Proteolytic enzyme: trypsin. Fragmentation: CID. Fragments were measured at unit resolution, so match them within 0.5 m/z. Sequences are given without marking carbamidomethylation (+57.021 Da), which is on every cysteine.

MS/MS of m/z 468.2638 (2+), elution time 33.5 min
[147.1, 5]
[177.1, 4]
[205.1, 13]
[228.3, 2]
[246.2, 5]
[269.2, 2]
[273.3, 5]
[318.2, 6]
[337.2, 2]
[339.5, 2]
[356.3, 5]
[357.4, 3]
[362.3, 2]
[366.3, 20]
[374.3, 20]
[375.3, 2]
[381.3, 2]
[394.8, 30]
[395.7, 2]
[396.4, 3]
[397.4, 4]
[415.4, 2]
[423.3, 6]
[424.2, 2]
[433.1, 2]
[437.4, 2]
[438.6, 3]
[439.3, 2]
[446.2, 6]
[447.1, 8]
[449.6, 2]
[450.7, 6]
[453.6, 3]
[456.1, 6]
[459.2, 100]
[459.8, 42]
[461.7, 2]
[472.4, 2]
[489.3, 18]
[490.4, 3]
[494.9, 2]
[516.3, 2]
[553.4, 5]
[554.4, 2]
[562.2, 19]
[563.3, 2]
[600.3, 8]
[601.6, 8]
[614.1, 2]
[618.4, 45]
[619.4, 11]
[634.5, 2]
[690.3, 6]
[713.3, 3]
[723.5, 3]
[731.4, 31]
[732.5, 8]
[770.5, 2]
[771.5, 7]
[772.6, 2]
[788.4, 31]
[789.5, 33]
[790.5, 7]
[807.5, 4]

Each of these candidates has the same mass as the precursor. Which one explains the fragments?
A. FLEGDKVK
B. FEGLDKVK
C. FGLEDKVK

Candidate C. Compare the matched b and y ions: 11 for A, 10 for B and 15 for C.

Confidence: 99%
Labelled peaks:
  147.1 y(1)
  177.1 a(2)
  205.1 b(2)
  246.2 y(2)
  318.2 b(3)
  356.3 y(3)-18
  366.3 y(6)^2+
  374.3 y(3)
  375.3 y(3) M+1
  394.8 y(7)^2+
  459.2 p-18^2+
  472.4 y(4)-17
  489.3 y(4)
  490.4 y(4) M+1
  562.2 b(5)
  563.3 b(5) M+1
  600.3 y(5)-18
  618.4 y(5)
  619.4 y(5) M+1
  690.3 b(6)
  731.4 y(6)
  732.5 y(6) M+1
  770.5 y(7)-18
  788.4 y(7)
  789.5 b(7)
  790.5 b(7) M+1